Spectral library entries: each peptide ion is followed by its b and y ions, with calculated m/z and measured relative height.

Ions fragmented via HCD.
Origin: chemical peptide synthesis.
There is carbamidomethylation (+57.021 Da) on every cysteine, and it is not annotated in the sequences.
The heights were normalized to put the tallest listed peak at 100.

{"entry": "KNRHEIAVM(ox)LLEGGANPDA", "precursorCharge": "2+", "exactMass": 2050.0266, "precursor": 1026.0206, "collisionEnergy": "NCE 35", "peak_mz": [205.082, 302.135, 399.246, 416.178, 548.290, 604.832, 661.374, 665.348, 725.895, 778.432, 782.917, 818.435, 849.469, 875.457, 948.537, 981.497, 1095.573, 1208.657], "i": [5, 100, 6, 11, 21, 15, 7, 16, 5, 11, 5, 6, 11, 9, 15, 5, 7, 6], "ion": ["y_2", "y_3", "b_3", "y_4", "b_9++", "b_10++", "b_11++", "b_5", "b_12++", "b_6", "b_14++", "b_15++", "b_7", "b_16++", "b_8", "b_18++", "b_9", "b_10"]}

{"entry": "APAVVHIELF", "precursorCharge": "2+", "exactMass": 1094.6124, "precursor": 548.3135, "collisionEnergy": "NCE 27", "peak_mz": [166.086, 169.097, 240.134, 279.170, 288.169, 339.203, 344.711, 408.213, 409.232, 438.271, 464.269, 465.774, 512.795, 521.297, 575.330, 658.356, 688.414, 757.424, 817.457, 856.493, 927.530, 930.541, 1024.583], "i": [66, 36, 17, 42, 1, 11, 3, 3, 55, 4, 1, 39, 100, 3, 11, 9, 10, 11, 40, 10, 31, 25, 5], "ion": ["y_1", "b_2", "b_3", "y_2", "b_6++", "b_4", "b_7++", "y_3", "b_8++", "b_5", "y_8++", "b_9++", "y_9++", "y_4", "b_6", "y_5", "b_7", "y_6", "b_8", "y_7", "y_8", "b_9", "y_9"]}

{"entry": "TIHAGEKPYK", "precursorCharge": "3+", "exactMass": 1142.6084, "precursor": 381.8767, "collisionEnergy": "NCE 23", "peak_mz": [147.113, 204.118, 215.139, 268.166, 310.176, 352.198, 369.201, 396.716, 407.229, 465.246, 480.257, 499.259, 521.788, 535.324, 721.388, 792.425], "i": [4, 5, 7, 2, 3, 4, 1, 7, 18, 100, 4, 2, 10, 2, 5, 6], "ion": ["y_1", "y_3++", "b_2", "y_4++", "y_2", "b_3", "b_7++", "y_7++", "y_3", "y_8++", "b_5", "b_9++", "y_9++", "y_4", "y_6", "y_7"]}

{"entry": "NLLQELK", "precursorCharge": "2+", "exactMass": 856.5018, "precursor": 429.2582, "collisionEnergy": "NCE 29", "peak_mz": [147.113, 228.134, 260.197, 315.695, 341.218, 372.237, 389.239, 517.298, 630.382, 743.466], "i": [11, 19, 20, 2, 6, 2, 12, 29, 100, 8], "ion": ["y_1", "b_2", "y_2", "y_5++", "b_3", "y_6++", "y_3", "y_4", "y_5", "y_6"]}

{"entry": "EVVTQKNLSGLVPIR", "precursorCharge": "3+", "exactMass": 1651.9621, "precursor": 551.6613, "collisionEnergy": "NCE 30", "peak_mz": [175.119, 193.132, 229.118, 242.666, 288.203, 328.187, 385.256, 484.324, 500.277, 548.846, 557.293, 585.330, 597.408, 612.875, 654.430, 663.399, 685.388, 712.933, 741.462, 799.431, 854.546, 968.589, 1056.568, 1096.684], "i": [13, 12, 28, 4, 2, 4, 100, 40, 4, 18, 1, 4, 13, 7, 62, 27, 3, 35, 50, 6, 9, 16, 4, 4], "ion": ["y_1", "y_3++", "b_2", "y_4++", "y_2", "b_3", "y_3", "y_4", "b_9++", "y_10++", "b_5", "b_11++", "y_5", "y_11++", "y_6", "y_12++", "b_6", "y_13++", "y_7", "b_7", "y_8", "y_9", "b_10", "y_10"]}

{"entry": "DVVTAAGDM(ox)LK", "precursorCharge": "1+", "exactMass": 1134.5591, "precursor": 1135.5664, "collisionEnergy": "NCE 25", "peak_mz": [407.232, 415.219, 486.256, 522.259, 557.293, 579.281, 614.314, 650.318, 721.355, 729.341, 822.403, 876.377, 921.471, 989.461, 1020.539], "i": [86, 13, 23, 31, 36, 89, 18, 100, 72, 38, 68, 48, 32, 31, 31], "ion": ["y_3", "b_4", "b_5", "y_4", "b_6", "y_5", "b_7", "y_6", "y_7", "b_8", "y_8", "b_9", "y_9", "b_10", "y_10"]}

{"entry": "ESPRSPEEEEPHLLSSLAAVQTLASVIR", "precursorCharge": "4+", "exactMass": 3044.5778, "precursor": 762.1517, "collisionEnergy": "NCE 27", "peak_mz": [175.119, 217.082, 273.174, 288.203, 329.716, 380.240, 387.271, 444.269, 474.303, 493.803, 521.228, 529.322, 545.341, 557.268, 564.840, 585.749, 602.283, 639.978, 654.321, 658.425, 663.657, 687.336, 702.805, 720.359, 759.347, 759.472, 796.727, 815.889, 830.446, 834.422, 858.101, 859.405, 887.531, 902.921, 912.406, 959.463, 986.599, 994.982, 1030.500, 1057.636, 1080.034, 1144.064, 1170.491, 1194.588], "i": [10, 1, 1, 11, 2, 4, 12, 12, 48, 6, 1, 1, 100, 1, 1, 1, 3, 8, 1, 50, 33, 22, 3, 13, 4, 73, 24, 7, 1, 1, 1, 4, 55, 12, 1, 24, 5, 53, 99, 2, 28, 5, 3, 1], "ion": ["y_1", "b_2", "y_5++", "y_2", "y_6++", "y_7++", "y_3", "y_8++", "y_4", "y_9++", "b_9++", "y_10++", "y_5", "b_5", "y_11++", "b_10++", "b_16+++", "b_17+++", "b_6", "y_6", "b_18+++", "b_19+++", "b_12++", "b_20+++", "b_13++", "y_7", "b_22+++", "b_14++", "y_23+++", "b_23+++", "b_24+++", "b_15++", "y_8", "b_16++", "b_8", "b_17++", "y_9", "b_18++", "b_19++", "y_10", "b_20++", "b_21++", "b_10", "b_22++"]}

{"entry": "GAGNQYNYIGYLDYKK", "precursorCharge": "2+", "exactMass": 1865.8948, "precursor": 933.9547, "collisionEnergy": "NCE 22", "peak_mz": [147.113, 275.208, 300.130, 428.189, 438.271, 553.298, 591.252, 666.382, 705.295, 784.393, 829.445, 841.415, 868.358, 869.925, 886.467, 905.444, 981.442, 999.551, 1162.614, 1276.657, 1314.611, 1429.638, 1439.721], "i": [6, 8, 5, 17, 35, 32, 17, 34, 9, 9, 18, 28, 16, 87, 100, 13, 39, 36, 31, 43, 6, 23, 26], "ion": ["y_1", "y_2", "b_4", "b_5", "y_3", "y_4", "b_6", "y_5", "b_7", "y_12++", "y_6", "y_13++", "b_8", "y_14++", "y_7", "y_15++", "b_9", "y_8", "y_9", "y_10", "b_12", "b_13", "y_11"]}

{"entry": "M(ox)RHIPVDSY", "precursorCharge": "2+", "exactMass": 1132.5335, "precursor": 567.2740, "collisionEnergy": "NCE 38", "peak_mz": [182.081, 269.113, 277.647, 304.144, 326.173, 375.708, 384.140, 433.221, 441.203, 476.737, 483.209, 554.287, 580.261, 693.345, 750.408, 865.435, 952.467], "i": [32, 20, 13, 10, 16, 5, 3, 13, 44, 1, 1, 100, 13, 1, 4, 10, 1], "ion": ["y_1", "y_2", "b_4++", "b_2", "b_5++", "b_6++", "y_3", "b_7++", "b_3", "b_8++", "y_4", "b_4", "y_5", "y_6", "b_6", "b_7", "b_8"]}